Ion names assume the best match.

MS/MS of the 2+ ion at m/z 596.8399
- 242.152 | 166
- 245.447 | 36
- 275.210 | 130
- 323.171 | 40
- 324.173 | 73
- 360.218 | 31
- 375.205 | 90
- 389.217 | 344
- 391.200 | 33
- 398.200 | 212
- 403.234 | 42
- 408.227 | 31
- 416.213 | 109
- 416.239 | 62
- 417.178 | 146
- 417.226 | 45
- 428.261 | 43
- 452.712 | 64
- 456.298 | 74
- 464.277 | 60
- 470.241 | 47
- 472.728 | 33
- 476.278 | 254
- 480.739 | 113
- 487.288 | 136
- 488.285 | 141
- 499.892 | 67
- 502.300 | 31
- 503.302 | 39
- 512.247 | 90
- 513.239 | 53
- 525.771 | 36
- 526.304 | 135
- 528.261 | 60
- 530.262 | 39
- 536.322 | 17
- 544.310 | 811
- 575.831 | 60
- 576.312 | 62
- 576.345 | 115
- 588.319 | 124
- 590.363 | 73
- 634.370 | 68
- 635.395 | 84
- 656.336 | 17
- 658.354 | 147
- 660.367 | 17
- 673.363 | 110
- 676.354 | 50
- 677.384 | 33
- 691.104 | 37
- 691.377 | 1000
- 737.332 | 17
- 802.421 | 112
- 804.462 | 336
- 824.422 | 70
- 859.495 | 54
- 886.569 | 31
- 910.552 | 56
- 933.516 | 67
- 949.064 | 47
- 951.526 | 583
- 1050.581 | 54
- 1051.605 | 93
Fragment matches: 691.38 = y6, 544.31 = y5, 951.53 = y8, 389.22 = b3, 804.46 = y7, 476.28 = y8^2+, 242.15 = b2, 417.18 = int. FGPD, 487.29 = y4, 526.30 = y5-18, 275.21 = y2, 588.32 = parent-17^2+, 673.36 = y6-18, 933.52 = y8-18, 1050.58 = y9, 408.23 = int. FIF, 502.30 = b4
Leading candidate: (+43.01)-VVFIFGPDKK 85%; alternatively anything else 15%
Modifications: carbamylation on the N-terminus; Elemental formula: C58H89N13O14; Monoisotopic mass: 1191.6652 Da; Bonds covered: 7 of 9; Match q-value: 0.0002; Protein match: Peroxiredoxin-6 (Prdx6, M4T8F1); Residues: 133-142; Taxon: Ovis aries; Measured neutral mass: 1191.665 Da; Order not shown by the fragments: P7-D8

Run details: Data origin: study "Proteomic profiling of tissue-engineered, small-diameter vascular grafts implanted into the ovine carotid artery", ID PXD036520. The sample was sourced from Ovis aries. Proteolysis was carried out with trypsin. The mass spectrometer was timsTOF Pro.